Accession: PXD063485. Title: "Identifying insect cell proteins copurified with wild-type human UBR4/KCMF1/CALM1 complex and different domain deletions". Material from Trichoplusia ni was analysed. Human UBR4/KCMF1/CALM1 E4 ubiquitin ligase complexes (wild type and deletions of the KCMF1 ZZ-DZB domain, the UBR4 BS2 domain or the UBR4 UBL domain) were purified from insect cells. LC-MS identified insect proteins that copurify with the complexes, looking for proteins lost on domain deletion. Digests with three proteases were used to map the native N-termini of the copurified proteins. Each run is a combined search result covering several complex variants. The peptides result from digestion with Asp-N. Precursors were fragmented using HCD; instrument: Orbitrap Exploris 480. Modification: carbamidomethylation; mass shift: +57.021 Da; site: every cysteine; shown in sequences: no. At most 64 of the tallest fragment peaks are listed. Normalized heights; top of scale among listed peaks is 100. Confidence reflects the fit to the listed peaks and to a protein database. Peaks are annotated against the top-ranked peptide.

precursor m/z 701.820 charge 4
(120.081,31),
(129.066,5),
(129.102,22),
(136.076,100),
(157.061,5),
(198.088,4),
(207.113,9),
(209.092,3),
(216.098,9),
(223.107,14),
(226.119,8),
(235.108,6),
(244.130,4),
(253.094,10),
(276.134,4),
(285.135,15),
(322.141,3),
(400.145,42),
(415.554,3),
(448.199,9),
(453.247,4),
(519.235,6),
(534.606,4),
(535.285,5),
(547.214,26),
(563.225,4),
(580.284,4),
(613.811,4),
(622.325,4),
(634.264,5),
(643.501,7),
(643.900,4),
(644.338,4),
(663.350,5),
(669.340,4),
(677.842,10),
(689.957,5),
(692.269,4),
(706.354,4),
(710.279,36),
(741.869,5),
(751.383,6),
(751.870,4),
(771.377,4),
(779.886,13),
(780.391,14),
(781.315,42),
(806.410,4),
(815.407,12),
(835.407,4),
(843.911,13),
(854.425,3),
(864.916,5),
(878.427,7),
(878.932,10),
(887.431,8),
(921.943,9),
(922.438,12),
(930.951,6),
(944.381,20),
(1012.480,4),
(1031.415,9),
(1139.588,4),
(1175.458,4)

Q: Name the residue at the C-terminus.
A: Glutamate (E).

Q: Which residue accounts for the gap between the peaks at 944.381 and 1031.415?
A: Gap: 87.034 | Match: serine (S) | Residue mass: 87.032

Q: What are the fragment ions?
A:
400.15: y3 +HDE
547.21: y4 +F
710.28: y5 +Y
781.32: y6 +A
944.38: y7 +Y
1031.42: y8 +S
1175.46: y10 +GS
244.13: b2 +DK
535.29: b4 +KY
663.35: b5 +Q
453.25: b7^2 +NK
1139.59: b9 +YA
613.81: b10^2 +S
677.84: b11^2 +Q
751.38: b12^2 +F
779.89: b13^2 +G
815.41: b14^2 +A
843.91: b15^2 +G
887.43: b16^2 +S
930.95: b17^2 +S
1012.48: b18^2 +Y
692.27: y5-H2O
226.12: b2-H2O
771.38: b13-NH3^2
806.41: b14-H2O^2
835.41: b15-NH3^2
878.43: b16-H2O^2
878.93: b16-NH3^2
921.94: b17-H2O^2
922.44: b17-NH3^2
129.07: internal GA
198.09: internal SQ-H2O
207.11: internal YA-CO
216.10: internal SQ
235.11: internal YA
253.09: internal HD
276.13: internal QF
285.14: internal FH
322.14: internal YAS
448.20: internal YFH
519.24: internal AYFH
563.23: internal YFHD
120.08: imm F
136.08: imm Y
780.39: b13^2 isotope

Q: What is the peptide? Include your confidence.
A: DKKYQNKYASQFGAGSSYAYFHDE
Conf.: confident, 98%
Other contenders: none close